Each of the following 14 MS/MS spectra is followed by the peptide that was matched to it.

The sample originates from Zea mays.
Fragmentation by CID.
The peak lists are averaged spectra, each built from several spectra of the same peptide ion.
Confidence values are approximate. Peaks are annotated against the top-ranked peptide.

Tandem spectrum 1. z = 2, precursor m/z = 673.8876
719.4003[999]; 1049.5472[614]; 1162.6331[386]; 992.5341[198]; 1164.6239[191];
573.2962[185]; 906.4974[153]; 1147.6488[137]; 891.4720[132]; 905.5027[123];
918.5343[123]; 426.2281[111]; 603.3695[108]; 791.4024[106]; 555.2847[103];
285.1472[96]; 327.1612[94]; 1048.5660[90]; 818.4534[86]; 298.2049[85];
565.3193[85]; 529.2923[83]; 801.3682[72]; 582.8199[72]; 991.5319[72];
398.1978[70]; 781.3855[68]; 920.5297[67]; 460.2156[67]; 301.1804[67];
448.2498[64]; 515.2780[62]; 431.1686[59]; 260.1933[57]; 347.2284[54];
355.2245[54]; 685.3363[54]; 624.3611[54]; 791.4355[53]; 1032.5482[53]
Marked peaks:
| m/z | ion |
|---|---|
| 260.1933 | y2 |
| 298.2049 | b3 |
| 347.2284 | y3 |
| 355.2245 | b4 |
| 460.2156 | int PFQS |
| 529.2923 | b6 |
| 573.2962 | y11-NH3^2 |
| 719.4003 | y6 |
| 818.4534 | y7 |
| 905.5027 | y8 |
| 992.5341 | y9 |
| 1032.5482 | y10-NH3 |
| 1049.5472 | y10 |
| 1162.6331 | y11 |
Peptide: AILGSSVPFQSLK [99%]
Backbone bonds with an ion: 8 of 12

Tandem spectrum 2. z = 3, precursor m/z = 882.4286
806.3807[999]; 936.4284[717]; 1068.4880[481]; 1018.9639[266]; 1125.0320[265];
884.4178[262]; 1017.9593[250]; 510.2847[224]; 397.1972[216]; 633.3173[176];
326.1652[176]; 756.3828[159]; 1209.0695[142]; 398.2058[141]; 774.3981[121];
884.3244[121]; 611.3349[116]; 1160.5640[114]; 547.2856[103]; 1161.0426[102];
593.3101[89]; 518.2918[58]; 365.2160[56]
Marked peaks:
| m/z | ion |
|---|---|
| 326.1652 | b3 |
| 397.1972 | b4 |
| 510.2847 | b5 |
| 593.3101 | b6-H2O |
| 611.3349 | b6 |
| 633.3173 | y5 |
| 756.3828 | b7-H2O |
| 774.3981 | b7 |
| 806.3807 | y21^3 |
| 936.4284 | y16^2 |
| 1017.9593 | y17^2 |
| 1068.4880 | y18^2 |
| 1125.0320 | y19^2 |
| 1160.5640 | y20^2 |
| 1209.0695 | y21^2 |
Peptide: DLPAITYPQC[Carbamidomethyl]AIATC[Carbamidomethyl]LSHPHHSR [90%]
Backbone bonds with an ion: 7 of 22

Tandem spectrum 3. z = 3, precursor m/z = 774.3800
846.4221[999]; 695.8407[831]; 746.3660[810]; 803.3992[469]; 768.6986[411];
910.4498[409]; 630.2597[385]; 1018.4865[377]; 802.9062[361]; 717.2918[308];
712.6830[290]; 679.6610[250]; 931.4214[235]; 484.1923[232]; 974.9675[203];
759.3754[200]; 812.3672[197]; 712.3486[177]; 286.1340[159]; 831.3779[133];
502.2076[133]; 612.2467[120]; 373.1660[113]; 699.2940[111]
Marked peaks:
| m/z | ion |
|---|---|
| 286.1340 | b3 |
| 373.1660 | b4 |
| 484.1923 | b5-H2O |
| 502.2076 | b5 |
| 612.2467 | b6-H2O |
| 630.2597 | b6 |
| 695.8407 | y13^2 |
| 712.3486 | y20^3 |
| 712.6830 | y20^3+i |
| 717.2918 | b7 |
| 746.3660 | y14^2 |
| 759.3754 | y7 |
| 768.6986 | p-NH3^3 |
| 802.9062 | y15^2 |
| 803.3992 | y15^2+i |
| 812.3672 | b8-H2O |
| 846.4221 | y16^2 |
| 910.4498 | y17^2 |
| 931.4214 | b9 |
| 974.9675 | y18^2 |
| 1018.4865 | y19^2 |
Peptide: ADVSEQSITPQTPAHPSVAEEK [90%]
Backbone bonds with an ion: 9 of 21

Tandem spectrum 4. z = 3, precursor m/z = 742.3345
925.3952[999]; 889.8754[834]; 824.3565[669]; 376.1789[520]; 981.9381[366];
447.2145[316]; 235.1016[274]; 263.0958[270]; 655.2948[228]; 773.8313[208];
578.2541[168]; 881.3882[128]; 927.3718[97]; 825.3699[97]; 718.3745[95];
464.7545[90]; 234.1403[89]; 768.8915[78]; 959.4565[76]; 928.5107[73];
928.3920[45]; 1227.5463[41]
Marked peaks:
| m/z | ion |
|---|---|
| 234.1403 | y2 |
| 235.1016 | a2 |
| 263.0958 | b2 |
| 376.1789 | b3 |
| 447.2145 | b4 |
| 578.2541 | b5 |
| 773.8313 | y13^2 |
| 824.3565 | y14^2 |
| 889.8754 | y15^2 |
| 925.3952 | y16^2 |
| 959.4565 | y8 |
| 981.9381 | y17^2 |
| 1227.5463 | y10 |
Peptide: DFLAMTN[Deamidated]GFMHELEQPESK [90%]
Backbone bonds with an ion: 8 of 18

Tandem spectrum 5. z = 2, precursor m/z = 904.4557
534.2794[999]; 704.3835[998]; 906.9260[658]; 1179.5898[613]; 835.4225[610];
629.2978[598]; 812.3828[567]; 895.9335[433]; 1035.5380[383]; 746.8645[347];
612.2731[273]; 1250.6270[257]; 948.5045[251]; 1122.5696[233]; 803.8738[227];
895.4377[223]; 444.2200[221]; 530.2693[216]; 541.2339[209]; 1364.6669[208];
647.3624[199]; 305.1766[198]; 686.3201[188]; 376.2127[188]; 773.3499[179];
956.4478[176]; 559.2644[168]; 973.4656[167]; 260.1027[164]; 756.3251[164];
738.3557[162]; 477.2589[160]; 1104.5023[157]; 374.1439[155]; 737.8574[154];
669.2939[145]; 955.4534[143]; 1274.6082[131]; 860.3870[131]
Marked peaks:
| m/z | ion |
|---|---|
| 260.1027 | int MQ |
| 305.1766 | y3 |
| 374.1439 | int MQN |
| 376.2127 | y4 |
| 444.2200 | b4 |
| 477.2589 | y5 |
| 534.2794 | y6 |
| 541.2339 | b5-NH3 |
| 612.2731 | b6-NH3 |
| 629.2978 | b6 |
| 647.3624 | y7 |
| 669.2939 | b7-NH3 |
| 686.3201 | b7 |
| 704.3835 | y8 |
| 737.8574 | y16-H2O^2 |
| 738.3557 | y16-NH3^2 |
| 746.8645 | y16^2 |
| 756.3251 | b8-NH3 |
| 773.3499 | b8 |
| 803.8738 | y17-NH3^2 |
| 812.3828 | y17^2 |
| 835.4225 | y9 |
| 860.3870 | b9 |
| 895.4377 | p-H2O^2 |
| 895.9335 | p-NH3^2 |
| 948.5045 | y10 |
| 955.4534 | b10-H2O |
| 956.4478 | b10-NH3 |
| 973.4656 | b10 |
| 1035.5380 | y11 |
| 1104.5023 | b11 |
| 1122.5696 | y12 |
| 1179.5898 | y13 |
| 1250.6270 | y14 |
| 1274.6082 | b13 |
| 1364.6669 | y15 |
Peptide: AIMQNAGSSLMGIGTATGK [99%]
Backbone bonds with an ion: 15 of 18

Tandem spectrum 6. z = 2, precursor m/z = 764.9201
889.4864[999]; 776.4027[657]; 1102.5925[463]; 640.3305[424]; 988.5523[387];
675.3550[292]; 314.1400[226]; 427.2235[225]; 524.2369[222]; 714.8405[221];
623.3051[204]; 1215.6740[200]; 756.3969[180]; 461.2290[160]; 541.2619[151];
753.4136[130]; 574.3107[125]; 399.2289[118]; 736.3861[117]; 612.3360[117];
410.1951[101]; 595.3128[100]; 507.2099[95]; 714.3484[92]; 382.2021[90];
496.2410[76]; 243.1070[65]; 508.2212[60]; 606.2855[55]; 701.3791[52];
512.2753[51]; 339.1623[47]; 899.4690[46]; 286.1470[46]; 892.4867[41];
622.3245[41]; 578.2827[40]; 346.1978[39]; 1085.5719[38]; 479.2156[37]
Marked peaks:
| m/z | ion |
|---|---|
| 243.1070 | int GGQ |
| 286.1470 | a4 |
| 314.1400 | b4 |
| 399.2289 | a5 |
| 410.1951 | b5-NH3 |
| 427.2235 | b5 |
| 461.2290 | y4 |
| 524.2369 | b6-NH3 |
| 541.2619 | b6 |
| 574.3107 | y5 |
| 612.3360 | a7 |
| 622.3245 | b7-H2O |
| 623.3051 | b7-NH3 |
| 640.3305 | b7 |
| 675.3550 | y6 |
| 736.3861 | b8-NH3 |
| 753.4136 | b8 |
| 756.3969 | p-NH3^2 |
| 776.4027 | y7 |
| 889.4864 | y8 |
| 988.5523 | y9 |
| 1085.5719 | y10-NH3 |
| 1102.5925 | y10 |
| 1215.6740 | y11 |
Peptide: AGGQLNVLTTLDQAK [99%]
Backbone bonds with an ion: 8 of 14

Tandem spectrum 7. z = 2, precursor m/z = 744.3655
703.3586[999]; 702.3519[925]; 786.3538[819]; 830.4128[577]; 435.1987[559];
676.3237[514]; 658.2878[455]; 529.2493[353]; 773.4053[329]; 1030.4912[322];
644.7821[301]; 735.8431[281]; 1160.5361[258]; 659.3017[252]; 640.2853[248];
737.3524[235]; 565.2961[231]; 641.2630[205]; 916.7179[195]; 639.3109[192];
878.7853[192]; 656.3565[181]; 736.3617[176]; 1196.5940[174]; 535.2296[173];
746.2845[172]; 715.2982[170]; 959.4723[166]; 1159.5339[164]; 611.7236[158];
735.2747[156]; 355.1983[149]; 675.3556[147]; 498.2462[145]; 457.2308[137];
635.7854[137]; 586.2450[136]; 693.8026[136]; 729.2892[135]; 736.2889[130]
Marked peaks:
| m/z | ion |
|---|---|
| 435.1987 | y4 |
| 529.2493 | b5 |
| 635.7854 | y13-H2O^2 |
| 640.2853 | b6-H2O |
| 641.2630 | b6-NH3 |
| 644.7821 | y13^2 |
| 658.2878 | b6 |
| 659.3017 | b6+i |
| 702.3519 | y7 |
| 715.2982 | b7 |
| 735.8431 | p-NH3^2 |
| 773.4053 | y8 |
| 786.3538 | b8 |
| 830.4128 | y9 |
| 959.4723 | y10 |
| 1030.4912 | y11 |
| 1159.5339 | y12 |
Peptide: AKEEAEGAPAVAAHH [99%]
Backbone bonds with an ion: 8 of 14

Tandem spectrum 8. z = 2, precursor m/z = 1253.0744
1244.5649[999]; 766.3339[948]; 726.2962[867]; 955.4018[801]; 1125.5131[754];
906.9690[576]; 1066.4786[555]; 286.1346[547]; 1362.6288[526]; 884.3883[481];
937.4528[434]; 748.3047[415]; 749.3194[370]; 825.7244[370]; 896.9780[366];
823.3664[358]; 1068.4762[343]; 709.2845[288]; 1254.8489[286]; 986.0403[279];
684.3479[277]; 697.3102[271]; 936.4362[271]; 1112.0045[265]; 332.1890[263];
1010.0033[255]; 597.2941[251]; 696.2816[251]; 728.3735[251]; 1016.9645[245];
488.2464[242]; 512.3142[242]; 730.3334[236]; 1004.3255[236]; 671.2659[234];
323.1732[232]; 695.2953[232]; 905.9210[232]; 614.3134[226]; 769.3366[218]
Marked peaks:
| m/z | ion |
|---|---|
| 286.1346 | b3 |
| 695.2953 | b6 |
| 709.2845 | y6-NH3 |
| 726.2962 | y6 |
| 748.3047 | b7-H2O |
| 749.3194 | b7-H2O+i |
| 766.3339 | b7 |
| 823.3664 | b8 |
| 884.3883 | y8 |
| 905.9210 | y18^2 |
| 936.4362 | b9 |
| 955.4018 | y9 |
| 1068.4762 | y10 |
| 1125.5131 | y11 |
| 1244.5649 | p-NH3^2 |
| 1362.6288 | b13-H2O |
Peptide: DAVFDFAGLEDSIGLASADDSSFR [90%]
Backbone bonds with an ion: 10 of 23

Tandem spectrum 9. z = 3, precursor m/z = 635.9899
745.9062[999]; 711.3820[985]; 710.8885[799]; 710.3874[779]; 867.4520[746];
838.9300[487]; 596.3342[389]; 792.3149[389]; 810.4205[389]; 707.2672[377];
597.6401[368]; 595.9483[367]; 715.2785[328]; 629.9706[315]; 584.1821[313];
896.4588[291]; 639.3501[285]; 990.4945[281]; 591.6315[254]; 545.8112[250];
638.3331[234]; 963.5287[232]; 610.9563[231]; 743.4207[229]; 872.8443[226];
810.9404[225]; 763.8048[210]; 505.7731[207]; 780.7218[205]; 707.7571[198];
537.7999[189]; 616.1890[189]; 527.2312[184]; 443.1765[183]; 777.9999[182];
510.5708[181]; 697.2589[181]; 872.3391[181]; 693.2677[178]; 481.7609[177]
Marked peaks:
| m/z | ion |
|---|---|
| 481.7609 | y9^2 |
| 545.8112 | y10^2 |
| 584.1821 | b7-H2O |
| 596.3342 | y11^2 |
| 597.6401 | y18^3 |
| 629.9706 | p-H2O^3 |
| 638.3331 | y6 |
| 697.2589 | b8-H2O |
| 710.3874 | y13^2 |
| 710.8885 | y13^2+i |
| 711.3820 | y13^2+2i |
| 715.2785 | b8 |
| 745.9062 | y14^2 |
| 810.4205 | y15^2 |
| 838.9300 | y16^2 |
| 867.4520 | y17^2 |
Peptide: DGGGEADLTKPVQFVSTGK [99%]
Backbone bonds with an ion: 10 of 18

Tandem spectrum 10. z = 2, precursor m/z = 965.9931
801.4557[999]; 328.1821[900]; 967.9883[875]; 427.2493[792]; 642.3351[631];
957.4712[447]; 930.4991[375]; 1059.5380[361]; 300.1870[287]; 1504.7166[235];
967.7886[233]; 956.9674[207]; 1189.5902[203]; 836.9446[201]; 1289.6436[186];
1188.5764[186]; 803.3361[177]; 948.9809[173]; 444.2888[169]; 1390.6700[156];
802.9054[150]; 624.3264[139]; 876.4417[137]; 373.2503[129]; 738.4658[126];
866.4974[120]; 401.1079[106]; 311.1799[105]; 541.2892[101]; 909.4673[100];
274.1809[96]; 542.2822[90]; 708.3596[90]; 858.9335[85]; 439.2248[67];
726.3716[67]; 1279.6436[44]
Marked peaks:
| m/z | ion |
|---|---|
| 274.1809 | y2 |
| 300.1870 | a3 |
| 328.1821 | b3 |
| 373.2503 | y3 |
| 427.2493 | b4 |
| 444.2888 | y4 |
| 541.2892 | b5 |
| 624.3264 | b6-H2O |
| 642.3351 | b6 |
| 801.4557 | y7 |
| 858.9335 | y15^2 |
| 866.4974 | y8-CH4SO |
| 909.4673 | y16^2 |
| 930.4991 | y8 |
| 956.9674 | p-H2O^2 |
| 957.4712 | p-NH3^2 |
| 1059.5380 | y9 |
| 1188.5764 | y10 |
| 1189.5902 | y10+i |
| 1390.6700 | y12 |
| 1504.7166 | y13 |
Peptide: [Acetyl]-ATIVNTTEEEPM[Oxidation]LAVVR [99%]
Backbone bonds with an ion: 13 of 16

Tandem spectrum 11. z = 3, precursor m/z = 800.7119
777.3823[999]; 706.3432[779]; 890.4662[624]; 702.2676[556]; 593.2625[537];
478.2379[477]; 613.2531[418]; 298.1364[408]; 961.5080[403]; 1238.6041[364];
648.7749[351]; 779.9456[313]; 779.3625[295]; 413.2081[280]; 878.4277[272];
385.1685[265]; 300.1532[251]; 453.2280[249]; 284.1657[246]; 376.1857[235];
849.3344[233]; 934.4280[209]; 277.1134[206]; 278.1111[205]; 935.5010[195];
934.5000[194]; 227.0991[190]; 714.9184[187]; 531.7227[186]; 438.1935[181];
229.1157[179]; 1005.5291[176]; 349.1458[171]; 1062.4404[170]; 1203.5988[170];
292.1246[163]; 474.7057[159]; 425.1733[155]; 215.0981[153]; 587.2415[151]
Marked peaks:
| m/z | ion |
|---|---|
| 215.0981 | b2 |
| 278.1111 | int GGY |
| 292.1246 | int GYA |
| 298.1364 | int PEA |
| 300.1532 | int ALD |
| 349.1458 | int GGYA |
| 385.1685 | int PEAS |
| 478.2379 | y4 |
| 587.2415 | int PEASAM |
| 593.2625 | y5 |
| 706.3432 | y6 |
| 777.3823 | y7 |
| 890.4662 | y8 |
| 961.5080 | y9 |
| 1238.6041 | y12 |
Peptide: DVPEASAMDFVGGYALALDMTAR [90%]
Backbone bonds with an ion: 8 of 22

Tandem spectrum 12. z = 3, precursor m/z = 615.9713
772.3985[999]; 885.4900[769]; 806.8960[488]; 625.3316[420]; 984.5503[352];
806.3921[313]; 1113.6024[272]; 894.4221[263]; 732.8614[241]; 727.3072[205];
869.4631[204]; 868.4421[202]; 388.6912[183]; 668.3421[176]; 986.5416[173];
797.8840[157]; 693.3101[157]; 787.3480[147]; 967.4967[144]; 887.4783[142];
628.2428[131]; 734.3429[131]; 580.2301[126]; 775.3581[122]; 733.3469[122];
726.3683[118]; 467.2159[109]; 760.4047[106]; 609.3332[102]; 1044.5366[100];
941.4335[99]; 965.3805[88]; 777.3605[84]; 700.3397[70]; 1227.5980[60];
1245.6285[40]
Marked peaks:
| m/z | ion |
|---|---|
| 625.3316 | y5 |
| 732.8614 | y12^2 |
| 772.3985 | y6 |
| 797.8840 | y13-NH3^2 |
| 806.3921 | y13^2 |
| 806.8960 | y13^2+i |
| 885.4900 | y7 |
| 984.5503 | y8 |
| 1113.6024 | y9 |
| 1227.5980 | y10-NH3 |
Peptide: AYFGYMEVLFNNHIK [99%]
Backbone bonds with an ion: 7 of 14

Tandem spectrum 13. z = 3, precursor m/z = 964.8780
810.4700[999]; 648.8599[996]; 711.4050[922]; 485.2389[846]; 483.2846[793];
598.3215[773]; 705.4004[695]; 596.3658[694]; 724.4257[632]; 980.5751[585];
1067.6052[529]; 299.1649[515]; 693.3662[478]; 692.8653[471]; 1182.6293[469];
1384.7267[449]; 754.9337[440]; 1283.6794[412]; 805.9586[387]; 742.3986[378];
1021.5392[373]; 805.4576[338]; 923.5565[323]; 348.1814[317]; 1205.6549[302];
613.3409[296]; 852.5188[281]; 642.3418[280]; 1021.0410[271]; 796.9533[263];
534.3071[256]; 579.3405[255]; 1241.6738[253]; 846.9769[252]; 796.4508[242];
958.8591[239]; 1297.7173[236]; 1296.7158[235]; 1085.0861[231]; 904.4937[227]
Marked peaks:
| m/z | ion |
|---|---|
| 299.1649 | b3 |
| 348.1814 | y3 |
| 483.2846 | b5 |
| 485.2389 | y4 |
| 534.3071 | y10^2 |
| 579.3405 | b6-NH3 |
| 596.3658 | b6 |
| 598.3215 | y5 |
| 613.3409 | b11^2 |
| 642.3418 | y12^2 |
| 648.8599 | b12^2 |
| 692.8653 | y13^2 |
| 693.3662 | y13^2+i |
| 705.4004 | b13^2 |
| 711.4050 | y6 |
| 724.4257 | b7 |
| 742.3986 | y14^2 |
| 754.9337 | b14^2 |
| 796.4508 | b15-H2O^2 |
| 796.9533 | b15-H2O^2+i |
| 805.4576 | b15^2 |
| 805.9586 | b15^2+i |
| 810.4700 | y7 |
| 846.9769 | b16-H2O^2 |
| 852.5188 | b8 |
| 904.4937 | b17-H2O^2 |
| 923.5565 | y8 |
| 958.8591 | p-H2O^3 |
| 980.5751 | y9 |
| 1021.0410 | y19^2 |
| 1021.5392 | y19^2+i |
| 1067.6052 | y10 |
| 1085.0861 | y20^2 |
| 1182.6293 | y11 |
| 1205.6549 | y22^2 |
| 1283.6794 | y12 |
| 1296.7158 | b12 |
| 1297.7173 | y24^2 |
| 1384.7267 | y13 |
Peptide: ALNLALQKPEFALVTTDSGIVLLHNSK [99%]
Backbone bonds with an ion: 19 of 26

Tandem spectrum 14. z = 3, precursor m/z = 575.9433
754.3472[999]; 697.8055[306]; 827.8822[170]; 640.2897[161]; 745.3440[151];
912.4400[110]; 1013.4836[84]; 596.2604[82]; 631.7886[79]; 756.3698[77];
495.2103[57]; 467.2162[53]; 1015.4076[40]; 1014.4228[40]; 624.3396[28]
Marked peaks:
| m/z | ion |
|---|---|
| 495.2103 | int LDEH |
| 640.2897 | y11^2 |
| 697.8055 | y12^2 |
| 745.3440 | y13-H2O^2 |
| 754.3472 | y13^2 |
| 827.8822 | y14^2 |
| 912.4400 | y8 |
| 1013.4836 | y9 |
Peptide: AFLDEHTSAMEFVTK [90%]
Backbone bonds with an ion: 6 of 14